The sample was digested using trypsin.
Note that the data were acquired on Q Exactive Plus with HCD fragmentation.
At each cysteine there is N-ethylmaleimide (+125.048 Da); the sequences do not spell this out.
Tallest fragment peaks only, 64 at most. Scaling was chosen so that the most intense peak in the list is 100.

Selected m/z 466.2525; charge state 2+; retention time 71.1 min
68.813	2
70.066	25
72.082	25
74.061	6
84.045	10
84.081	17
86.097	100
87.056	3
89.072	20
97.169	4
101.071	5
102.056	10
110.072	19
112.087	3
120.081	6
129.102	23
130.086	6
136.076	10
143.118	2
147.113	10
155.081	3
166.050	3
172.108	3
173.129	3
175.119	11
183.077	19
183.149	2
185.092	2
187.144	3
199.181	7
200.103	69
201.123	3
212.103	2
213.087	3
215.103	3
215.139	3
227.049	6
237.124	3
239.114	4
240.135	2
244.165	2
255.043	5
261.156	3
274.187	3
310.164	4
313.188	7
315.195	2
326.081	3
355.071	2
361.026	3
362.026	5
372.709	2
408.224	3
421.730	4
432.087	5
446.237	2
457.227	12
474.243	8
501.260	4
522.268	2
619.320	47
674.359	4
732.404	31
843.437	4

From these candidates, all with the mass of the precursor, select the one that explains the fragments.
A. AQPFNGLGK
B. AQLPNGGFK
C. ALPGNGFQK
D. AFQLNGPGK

(B)
Per candidate, the matched b and y ions number 3 for A, 8 for B, 2 for C and 1 for D.

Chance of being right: 0.99
Identified fragments: 70.07 -> imm(P), 84.05 -> imm(Q-NH3), 84.08 -> imm(K-NH3), 86.10 -> imm(L/I), 87.06 -> imm(N), 101.07 -> imm(Q), 120.08 -> imm(F), 129.10 -> y1-H2O, 130.09 -> y1-NH3, 147.11 -> y1, 172.11 -> a2, 183.08 -> b2-NH3, 200.10 -> b2, 212.10 -> int. PN, 310.16 -> y6(2+), 313.19 -> b3, 408.22 -> y4, 522.27 -> y5, 619.32 -> y6, 732.40 -> y7, 843.44 -> y8-NH3